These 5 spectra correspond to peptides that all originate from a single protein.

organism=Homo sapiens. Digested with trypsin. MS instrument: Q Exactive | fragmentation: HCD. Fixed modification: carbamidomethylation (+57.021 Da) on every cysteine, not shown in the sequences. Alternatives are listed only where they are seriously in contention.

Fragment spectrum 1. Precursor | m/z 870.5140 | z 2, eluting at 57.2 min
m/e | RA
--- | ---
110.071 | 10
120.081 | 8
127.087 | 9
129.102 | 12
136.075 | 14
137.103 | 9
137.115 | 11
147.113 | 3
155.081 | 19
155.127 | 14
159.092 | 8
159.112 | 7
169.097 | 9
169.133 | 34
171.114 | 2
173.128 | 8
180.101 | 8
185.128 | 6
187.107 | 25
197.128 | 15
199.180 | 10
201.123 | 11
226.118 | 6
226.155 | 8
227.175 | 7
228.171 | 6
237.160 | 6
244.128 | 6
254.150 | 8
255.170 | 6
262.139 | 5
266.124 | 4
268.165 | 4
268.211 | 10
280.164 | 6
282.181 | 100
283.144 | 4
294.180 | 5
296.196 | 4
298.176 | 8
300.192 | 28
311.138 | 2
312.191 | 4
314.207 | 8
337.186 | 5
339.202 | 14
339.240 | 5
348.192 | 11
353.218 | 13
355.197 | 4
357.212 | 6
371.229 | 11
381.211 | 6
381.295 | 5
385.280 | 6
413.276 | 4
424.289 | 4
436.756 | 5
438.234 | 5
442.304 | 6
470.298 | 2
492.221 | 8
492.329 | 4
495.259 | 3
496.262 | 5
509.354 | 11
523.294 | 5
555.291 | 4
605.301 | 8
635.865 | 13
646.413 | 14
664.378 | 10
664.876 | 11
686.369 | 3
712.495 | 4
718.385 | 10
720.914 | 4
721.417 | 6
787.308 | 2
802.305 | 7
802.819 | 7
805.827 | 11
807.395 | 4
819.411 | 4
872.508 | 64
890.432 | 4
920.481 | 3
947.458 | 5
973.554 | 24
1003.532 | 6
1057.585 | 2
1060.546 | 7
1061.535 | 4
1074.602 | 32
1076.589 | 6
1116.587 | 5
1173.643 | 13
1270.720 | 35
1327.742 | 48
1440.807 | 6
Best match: VSLLGPVTTPEHQLLK[+8.0142]
How sure: 99%
Assignments: imm. H (110.071), GP-CO internal (127.087), y1-H2O (137.115), GP internal (155.081), y1 (155.127), a2 (159.112), b2-H2O (169.097), PV-CO internal (169.133), LG internal (171.114), SL-CO internal (173.128), b2 (187.107), PV internal (197.128), LL-CO internal (199.180), SL internal (201.123), LL internal (227.175), GPV internal (254.150), HQ internal (266.124), LGP internal (268.165), y2 (268.211), PVT-H2O internal (280.164), b3-H2O (282.181), SLL-H2O internal (296.196), PVT internal (298.176), b3 (300.192), SLL internal (314.207), GPVT internal (355.197), SLLG internal (371.229), y3 (381.295), a4 (385.280), b4 (413.276), a5 (442.304), b5 (470.298), PEHQ internal (492.221), y4-NH3 (492.329), y4 (509.354), PEHQL internal (605.301), y11(2+) (635.865), y5 (646.413), y12(2+) (664.378), y12(2+)+i (664.876), PEHQLL internal (718.385), y13(2+) (720.914), y13(2+)+i (721.417), y7 (872.508), y8 (973.554), y9-NH3 (1057.585), y9 (1074.602), b11-H2O (1076.589), y11 (1270.720), y12 (1327.742)

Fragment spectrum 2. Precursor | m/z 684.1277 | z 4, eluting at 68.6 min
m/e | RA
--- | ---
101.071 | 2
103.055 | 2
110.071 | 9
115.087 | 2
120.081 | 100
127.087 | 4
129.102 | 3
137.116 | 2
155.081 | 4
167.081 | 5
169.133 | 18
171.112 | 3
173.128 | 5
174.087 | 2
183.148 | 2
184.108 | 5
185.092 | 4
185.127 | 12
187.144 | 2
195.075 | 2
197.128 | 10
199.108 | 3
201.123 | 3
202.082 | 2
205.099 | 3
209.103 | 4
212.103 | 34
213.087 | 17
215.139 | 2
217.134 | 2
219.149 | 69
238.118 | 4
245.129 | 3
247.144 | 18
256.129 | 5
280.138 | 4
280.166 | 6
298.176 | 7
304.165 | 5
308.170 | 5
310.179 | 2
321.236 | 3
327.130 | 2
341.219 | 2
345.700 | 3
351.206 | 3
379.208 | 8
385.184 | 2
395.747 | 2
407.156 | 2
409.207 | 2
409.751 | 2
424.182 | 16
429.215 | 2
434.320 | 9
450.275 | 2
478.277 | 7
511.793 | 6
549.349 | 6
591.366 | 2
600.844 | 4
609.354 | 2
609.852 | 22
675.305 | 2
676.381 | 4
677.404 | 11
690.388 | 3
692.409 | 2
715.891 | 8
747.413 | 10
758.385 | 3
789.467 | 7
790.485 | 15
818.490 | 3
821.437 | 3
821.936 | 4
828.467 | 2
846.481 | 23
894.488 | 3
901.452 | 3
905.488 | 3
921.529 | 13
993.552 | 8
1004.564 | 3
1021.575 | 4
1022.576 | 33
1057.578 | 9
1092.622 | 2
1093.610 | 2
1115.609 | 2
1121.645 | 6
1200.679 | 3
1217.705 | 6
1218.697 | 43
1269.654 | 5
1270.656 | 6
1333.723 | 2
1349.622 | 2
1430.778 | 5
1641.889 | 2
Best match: VFGPTIVAHAVPNPDPVTMLQDIK[+8.0142]R[+10.0083]
How sure: 99%
Assignments: imm. Q (101.071), imm. H (110.071), imm. F (120.081), GP-CO internal (127.087), GP internal (155.081), VP-CO internal (169.133), VA internal (171.112), VT-CO internal (173.128), PN-CO internal (184.108), PD-CO internal (185.092), y1 (185.127), TI-CO internal (187.144), VP internal (197.128), PT internal (199.108), VT internal (201.123), FG internal (205.099), AH internal (209.103), PN internal (212.103), PD internal (213.087), TI internal (215.139), a2 (219.149), GPT-H2O internal (238.118), b2 (247.144), GPT internal (256.129), AHA internal (280.138), PVT-H2O internal (280.166), PVT internal (298.176), b3 (304.165), VAH internal (308.170), y2 (321.236), NPD internal (327.130), VAHA internal (379.208), y6(2+) (395.747), PDPV internal (409.207), PNPD internal (424.182), PVTM internal (429.215), y3 (434.320), y8(2+) (511.793), y4 (549.349), y10-H2O(2+) (600.844), y10(2+) (609.852), y5 (677.404), y12(2+) (715.891), y6 (790.485), y14(2+) (821.437), y14(2+)+i (821.936), y7 (921.529), b10 (993.552), y8-H2O (1004.564), y8 (1022.576), b11 (1092.622), y9 (1121.645), y10-H2O (1200.679), y10 (1218.697), y11 (1333.723), y12 (1430.778)

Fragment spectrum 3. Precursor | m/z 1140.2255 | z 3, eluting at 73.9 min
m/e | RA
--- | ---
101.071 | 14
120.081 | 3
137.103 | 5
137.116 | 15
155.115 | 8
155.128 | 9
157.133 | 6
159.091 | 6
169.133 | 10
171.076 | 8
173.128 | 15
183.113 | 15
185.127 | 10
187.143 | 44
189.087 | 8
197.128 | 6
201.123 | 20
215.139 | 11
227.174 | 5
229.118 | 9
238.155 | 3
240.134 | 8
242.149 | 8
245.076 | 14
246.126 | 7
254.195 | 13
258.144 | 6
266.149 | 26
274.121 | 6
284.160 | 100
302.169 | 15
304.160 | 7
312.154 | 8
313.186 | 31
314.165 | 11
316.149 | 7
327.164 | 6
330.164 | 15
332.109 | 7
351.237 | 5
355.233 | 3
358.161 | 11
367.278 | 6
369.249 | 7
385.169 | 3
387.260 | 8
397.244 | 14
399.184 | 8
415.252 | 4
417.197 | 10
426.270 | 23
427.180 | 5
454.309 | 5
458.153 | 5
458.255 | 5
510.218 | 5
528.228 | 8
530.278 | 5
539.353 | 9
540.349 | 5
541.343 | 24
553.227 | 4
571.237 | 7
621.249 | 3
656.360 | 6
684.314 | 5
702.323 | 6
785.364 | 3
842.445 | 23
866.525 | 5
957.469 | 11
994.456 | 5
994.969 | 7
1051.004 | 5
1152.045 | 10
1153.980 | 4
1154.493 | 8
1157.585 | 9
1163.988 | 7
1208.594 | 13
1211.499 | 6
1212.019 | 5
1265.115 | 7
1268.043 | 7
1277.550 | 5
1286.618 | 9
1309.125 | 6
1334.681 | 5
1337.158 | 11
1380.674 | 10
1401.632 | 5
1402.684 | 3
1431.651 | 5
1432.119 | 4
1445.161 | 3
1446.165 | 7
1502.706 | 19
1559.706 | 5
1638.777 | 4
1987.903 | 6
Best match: LSTIDESGSILSDISFDK[+8.0142]TDESLDWDSSLVK[+8.0142]
How sure: 99%
Assignments: imm. F (120.081), y1-H2O (137.116), y1 (155.128), imm. W (159.091), a2 (173.128), b2-H2O (183.113), b2 (201.123), GSI-H2O internal (240.134), y2 (254.195), GSI internal (258.144), b3-H2O (284.160), b3 (302.169), TID-H2O internal (312.154), LSD internal (316.149), TID internal (330.164), DES internal (332.109), IDE internal (358.161), y3 (367.278), a4 (387.260), b4-H2O (397.244), b4 (415.252), STID internal (417.197), y4 (454.309), b5 (530.278), y5 (541.343), y6 (656.360), b8-H2O (785.364), y7 (842.445), y8 (957.469), y17(2+) (994.456), y18(2+) (1051.004), y20(2+) (1152.045), y10 (1157.585), y21(2+) (1208.594), y22(2+) (1265.115), y11 (1286.618), y24(2+) (1337.158), y25(2+) (1380.674), y12 (1401.632), y13 (1502.706)

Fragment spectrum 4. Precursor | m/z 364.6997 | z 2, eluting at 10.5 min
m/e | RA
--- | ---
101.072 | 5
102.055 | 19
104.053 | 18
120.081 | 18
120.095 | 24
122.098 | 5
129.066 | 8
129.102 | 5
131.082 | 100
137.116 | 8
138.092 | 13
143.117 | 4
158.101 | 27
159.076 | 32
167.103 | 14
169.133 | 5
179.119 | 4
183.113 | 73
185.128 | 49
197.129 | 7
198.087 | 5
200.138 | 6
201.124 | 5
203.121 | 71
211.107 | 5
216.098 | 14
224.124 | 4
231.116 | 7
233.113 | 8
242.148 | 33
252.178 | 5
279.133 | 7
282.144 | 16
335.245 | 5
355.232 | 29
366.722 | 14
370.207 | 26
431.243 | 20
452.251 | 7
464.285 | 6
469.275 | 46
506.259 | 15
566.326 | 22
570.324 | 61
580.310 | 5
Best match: SATNLGR[+10.0083]
How sure: 99%
Assignments: a2 (131.082), b2 (159.076), y1 (185.128), TN-H2O internal (198.087), TN internal (216.098), y2 (242.148), y3 (355.232), y4-NH3 (452.251), y4 (469.275), y5 (570.324)

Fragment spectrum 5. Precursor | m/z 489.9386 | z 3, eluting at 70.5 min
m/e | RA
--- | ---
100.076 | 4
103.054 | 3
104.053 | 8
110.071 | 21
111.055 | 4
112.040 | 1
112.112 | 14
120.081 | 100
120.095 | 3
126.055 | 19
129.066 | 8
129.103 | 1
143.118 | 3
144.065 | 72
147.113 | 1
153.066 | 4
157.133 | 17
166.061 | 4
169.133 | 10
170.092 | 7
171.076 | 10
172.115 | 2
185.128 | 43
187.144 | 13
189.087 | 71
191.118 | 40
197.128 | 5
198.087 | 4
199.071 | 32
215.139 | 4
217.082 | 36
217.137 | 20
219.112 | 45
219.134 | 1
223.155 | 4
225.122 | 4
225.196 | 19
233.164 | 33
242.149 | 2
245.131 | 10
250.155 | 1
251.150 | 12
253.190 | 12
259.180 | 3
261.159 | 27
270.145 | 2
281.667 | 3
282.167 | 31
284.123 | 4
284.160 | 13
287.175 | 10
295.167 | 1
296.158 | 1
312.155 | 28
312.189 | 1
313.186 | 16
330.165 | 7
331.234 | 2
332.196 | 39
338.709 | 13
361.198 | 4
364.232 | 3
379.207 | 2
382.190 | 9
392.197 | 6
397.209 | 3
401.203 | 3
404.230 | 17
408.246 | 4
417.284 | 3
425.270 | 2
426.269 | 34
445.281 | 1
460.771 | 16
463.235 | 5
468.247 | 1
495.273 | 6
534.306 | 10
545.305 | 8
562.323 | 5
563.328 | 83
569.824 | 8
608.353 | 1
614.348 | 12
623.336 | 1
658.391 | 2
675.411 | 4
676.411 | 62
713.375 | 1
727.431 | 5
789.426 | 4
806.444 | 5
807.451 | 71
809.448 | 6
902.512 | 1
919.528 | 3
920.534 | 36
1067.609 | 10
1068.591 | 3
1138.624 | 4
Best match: DTLAFLMIHLQR[+10.0083]
How sure: 99%
Assignments: imm. M (104.053), imm. H (110.071), imm. F (120.081), y1 (185.128), TL-CO internal (187.144), a2 (189.087), AF-CO internal (191.118), TL-H2O internal (197.128), b2-H2O (199.071), TL internal (215.139), b2 (217.082), LM-CO internal (217.137), AF internal (219.112), IH-CO internal (223.155), FL-CO internal (233.164), LQ internal (242.149), LM internal (245.131), IH internal (251.150), FL internal (261.159), y4(2+) (282.167), y2-NH3 (296.158), b3-H2O (312.155), y2 (313.186), b3 (330.165), LAF internal (332.196), y5(2+) (338.709), IHL internal (364.232), HLQ internal (379.207), MIH internal (382.190), FLM internal (392.197), b4 (401.203), y6(2+) (404.230), y3 (426.269), LAFL internal (445.281), y7(2+) (460.771), AFLM internal (463.235), LMIH internal (495.273), y8(2+) (534.306), y4 (563.328), y9(2+) (569.824), y5 (676.411), y6 (807.451), y7 (920.534), y8 (1067.609)

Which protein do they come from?
Rac GTPase-activating protein 1 (RACGAP1, Q9H0H5).

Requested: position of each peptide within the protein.
LSTIDESGSILSDISFDKTDESLDWDSSLVK (143-173), DTLAFLMIHLQR (471-482), VFGPTIVAHAVPNPDPVTMLQDIKR (499-523), VSLLGPVTTPEHQLLK (572-587), SATNLGR (615-621).

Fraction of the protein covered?
Of 632 residues, they cover 91 (14%).